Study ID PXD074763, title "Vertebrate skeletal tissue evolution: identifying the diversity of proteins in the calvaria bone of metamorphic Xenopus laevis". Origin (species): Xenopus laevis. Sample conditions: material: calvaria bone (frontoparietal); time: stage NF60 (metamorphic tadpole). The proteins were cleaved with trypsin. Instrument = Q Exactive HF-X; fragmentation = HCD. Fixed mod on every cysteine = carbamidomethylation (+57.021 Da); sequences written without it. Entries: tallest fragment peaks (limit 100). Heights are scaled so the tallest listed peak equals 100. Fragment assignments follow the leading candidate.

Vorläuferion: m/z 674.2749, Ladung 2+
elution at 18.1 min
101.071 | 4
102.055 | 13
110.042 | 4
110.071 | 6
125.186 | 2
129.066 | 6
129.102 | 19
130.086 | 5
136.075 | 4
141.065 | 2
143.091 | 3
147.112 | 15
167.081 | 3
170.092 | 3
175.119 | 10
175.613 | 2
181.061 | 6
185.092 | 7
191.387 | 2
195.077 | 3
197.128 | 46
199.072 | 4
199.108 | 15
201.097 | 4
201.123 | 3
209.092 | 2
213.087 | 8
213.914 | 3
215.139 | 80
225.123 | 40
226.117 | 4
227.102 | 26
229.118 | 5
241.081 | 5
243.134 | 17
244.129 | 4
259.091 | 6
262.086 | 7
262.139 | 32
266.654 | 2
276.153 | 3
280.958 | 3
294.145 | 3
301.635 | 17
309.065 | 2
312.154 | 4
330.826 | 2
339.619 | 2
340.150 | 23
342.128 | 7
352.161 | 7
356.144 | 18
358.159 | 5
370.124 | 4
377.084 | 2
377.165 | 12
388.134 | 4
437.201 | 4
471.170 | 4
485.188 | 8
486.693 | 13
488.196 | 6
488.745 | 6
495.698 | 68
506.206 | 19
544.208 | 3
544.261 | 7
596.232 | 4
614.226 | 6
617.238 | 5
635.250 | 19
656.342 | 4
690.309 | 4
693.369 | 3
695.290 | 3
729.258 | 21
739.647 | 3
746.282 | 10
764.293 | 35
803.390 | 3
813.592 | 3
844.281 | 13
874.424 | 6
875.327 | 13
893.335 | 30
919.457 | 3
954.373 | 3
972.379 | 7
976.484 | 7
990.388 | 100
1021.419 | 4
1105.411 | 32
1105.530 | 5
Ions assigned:
- 102.06: a1
- 129.10: y1-H2O
- 130.09: y1-NH3
- 147.11: y1
- 185.09: int. DP-CO
- 199.11: int. PE-CO
- 201.12: int. LD-CO
- 209.09: int. PE-H2O
- 213.09: int. DP
- 215.14: a2
- 225.12: b2-H2O
- 227.10: int. PE
- 229.12: int. LD
- 241.08: int. EE-H2O
- 243.13: b2
- 244.13: y2-H2O
- 259.09: int. EE
- 262.14: y2
- 340.15: b3-H2O
- 342.13: int. DPE
- 356.14: int. PEE
- 358.16: b3
- 370.12: int. EEE-H2O
- 377.17: y3
- 388.13: int. EEE
- 437.20: b4-H2O
- 471.17: int. DPEE
- 485.19: int. PEEE
- 486.69: y8-H2O^2+
- 488.20: y4-H2O
- 495.70: y8^2+
- 506.21: y4
- 544.21: y9-H2O^2+
- 614.23: int. PEEEE
- 617.24: y5-H2O
- 635.25: y5
- 695.29: b6-H2O
- 729.26: int. PEEEED
- 746.28: y6-H2O
- 764.29: y6
- 875.33: y7-H2O
- 893.34: y7
- 972.38: y8-H2O
- 990.39: y8
- 1105.41: y9
Likeliest peptide: ELDPEEEEDDK
Confidence: confident
Elemental formula: C54H82N12O28
Theoretical neutral mass: 1346.5362 Da
Mass error: -0.7 ppm
Explained intensity: 75%
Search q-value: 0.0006
Residues the ladder does not order: E1-L2